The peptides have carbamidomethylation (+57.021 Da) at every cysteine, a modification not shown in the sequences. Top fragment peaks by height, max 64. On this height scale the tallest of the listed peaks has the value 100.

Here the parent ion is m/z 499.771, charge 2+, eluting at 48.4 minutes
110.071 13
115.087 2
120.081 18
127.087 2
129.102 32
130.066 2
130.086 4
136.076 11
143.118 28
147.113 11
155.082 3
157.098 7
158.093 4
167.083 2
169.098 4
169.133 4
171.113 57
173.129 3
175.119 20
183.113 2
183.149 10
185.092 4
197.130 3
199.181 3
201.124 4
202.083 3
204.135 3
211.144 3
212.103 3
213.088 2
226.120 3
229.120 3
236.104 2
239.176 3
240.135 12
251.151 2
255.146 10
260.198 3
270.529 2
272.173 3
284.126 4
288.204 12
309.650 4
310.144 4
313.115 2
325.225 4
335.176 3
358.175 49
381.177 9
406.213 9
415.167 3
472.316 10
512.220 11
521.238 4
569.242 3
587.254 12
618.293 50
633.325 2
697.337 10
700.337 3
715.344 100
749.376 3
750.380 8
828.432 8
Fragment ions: 147.11 -> y(1)+, 204.14 -> y(2)+, 335.18 -> y(3)+, 406.21 -> y(4)+, 521.24 -> y(5)+, 618.29 -> y(6)+, 309.65 -> y(6)++, 715.34 -> y(7)+, 358.18 -> y(7)++, 828.43 -> y(8)+, 171.11 -> b(2)+, 129.10 -> y(1)-H2O+, 130.09 -> y(1)-NH3+, 697.34 -> y(7)-H2O+, 143.12 -> a(2)+, 183.15 -> internal LP-CO, 185.09 -> internal PD-CO, 211.14 -> internal LP, 213.09 -> internal PD, 284.13 -> internal PDA, 381.18 -> internal PPDA, 415.17 -> internal PDAM, 512.22 -> internal PPDAM, 569.24 -> internal PPDAMG
Proposed sequence: VALPPDAMGK 99%
Mods: none
Chemical formula: C44H75N11O13S
Monoisotopic mass: 997.5267 Da
Share of listed intensity explained: 66%
Bonds covered: 8 of 9
Residues the ladder does not order: V1-A2

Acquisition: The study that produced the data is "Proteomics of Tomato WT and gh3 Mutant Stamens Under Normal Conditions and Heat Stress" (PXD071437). Source species: Solanum lycopersicum. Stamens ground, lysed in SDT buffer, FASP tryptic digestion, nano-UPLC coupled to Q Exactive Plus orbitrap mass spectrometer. Conditions of this sample: strain: Micro-Tom; material: stamens from 10 mm floral buds. Proteins were cut into peptides with trypsin.